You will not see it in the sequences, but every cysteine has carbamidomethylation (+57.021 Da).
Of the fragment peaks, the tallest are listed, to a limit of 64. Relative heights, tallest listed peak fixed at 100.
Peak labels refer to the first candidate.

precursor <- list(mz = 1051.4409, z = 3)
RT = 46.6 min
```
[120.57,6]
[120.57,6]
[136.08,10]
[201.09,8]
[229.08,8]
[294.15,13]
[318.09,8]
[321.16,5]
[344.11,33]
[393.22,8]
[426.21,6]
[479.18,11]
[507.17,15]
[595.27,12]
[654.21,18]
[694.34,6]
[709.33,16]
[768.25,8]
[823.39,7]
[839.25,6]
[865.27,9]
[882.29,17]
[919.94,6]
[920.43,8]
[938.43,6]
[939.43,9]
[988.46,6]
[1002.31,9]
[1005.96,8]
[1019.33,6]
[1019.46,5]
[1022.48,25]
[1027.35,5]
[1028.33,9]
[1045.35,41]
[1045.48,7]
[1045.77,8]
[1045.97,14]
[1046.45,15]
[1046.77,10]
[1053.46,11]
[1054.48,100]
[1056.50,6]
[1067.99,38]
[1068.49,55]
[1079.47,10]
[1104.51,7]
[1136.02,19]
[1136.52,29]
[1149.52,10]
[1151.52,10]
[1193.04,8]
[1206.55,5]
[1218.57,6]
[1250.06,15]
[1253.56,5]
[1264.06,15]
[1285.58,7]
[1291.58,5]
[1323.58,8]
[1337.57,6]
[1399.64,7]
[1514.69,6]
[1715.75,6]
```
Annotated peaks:
294.15: y2
393.22: y3
595.27: y5
694.34: y6
823.39: y7
1151.52: y10
1399.64: y12
919.94: y16(2+)
1005.96: y18(2+)
1054.48: y19(2+)
1136.02: y20(2+)
1193.04: y21(2+)
1250.06: y22(2+)
654.21: b5
768.25: b6
882.29: b7
1045.35: b8
988.46: y9-CH4SO
1022.48: y19-CH4SO(2+)
1045.48: y19-H2O(2+)
1045.97: y19-NH3(2+)
865.27: b7-NH3
1027.35: b8-H2O
1028.33: b8-NH3
1045.77: precursor-NH3(3+)
426.21: internal PGDR
136.08: immonium Y
920.43: y16(2+) 13C
1136.52: y20(2+) 13C
Candidate: (+42.01)-SDDYMNNYPGDRPADFTVNDEVSDVM(+15.99)K - 0.30

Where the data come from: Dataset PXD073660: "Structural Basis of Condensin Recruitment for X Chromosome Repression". The sample material stems from Caenorhabditis elegans. Sample details: treatment: BS3 cross-linking; dose: 0.5 mM BS3; extract: in-gel trypsin digest of cross-linked bands. Proteins were cut into peptides with trypsin. Instrument used: Orbitrap Ascend.